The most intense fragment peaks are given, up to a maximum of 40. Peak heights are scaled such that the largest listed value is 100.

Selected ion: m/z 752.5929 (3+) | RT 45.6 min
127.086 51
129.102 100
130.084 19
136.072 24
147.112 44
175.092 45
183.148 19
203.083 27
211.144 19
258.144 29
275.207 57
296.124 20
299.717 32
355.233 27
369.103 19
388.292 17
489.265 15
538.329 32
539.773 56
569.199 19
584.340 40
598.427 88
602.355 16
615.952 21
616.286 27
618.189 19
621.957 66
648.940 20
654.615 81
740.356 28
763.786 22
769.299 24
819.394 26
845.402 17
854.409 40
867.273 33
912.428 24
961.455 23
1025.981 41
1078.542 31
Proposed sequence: KES[Phospho]ES[Phospho]EDS[Phospho]S[Phospho]DDEPLIKK
Estimated probability: 85%
Competing matches: none
Mods: phosphorylation on S3, phosphorylation on S5, phosphorylation on S8 and phosphorylation on S9; Chemical formula: C79H134N20O48P4; Monoisotopic mass: 2254.7610 Da; From protein: Protein DEK (DEK, P35659); Residues: 299-315; Organism: Homo sapiens; Neutral mass: 2254.757 Da
Identified fragments: 129.102 y1-H2O, 130.084 y1-NH3, 147.112 y1, 258.144 b2, 275.207 y2, 299.717 y5++, 355.233 y6-H2O++, 388.292 y3, 598.427 y5, 867.273 b7-H3PO4

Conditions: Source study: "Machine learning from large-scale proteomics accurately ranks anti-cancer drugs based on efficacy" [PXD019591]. The sample is from Homo sapiens. Experimental condition: material: cancer cell line. The digest was prepared with trypsin. Acquired on Q Exactive Plus.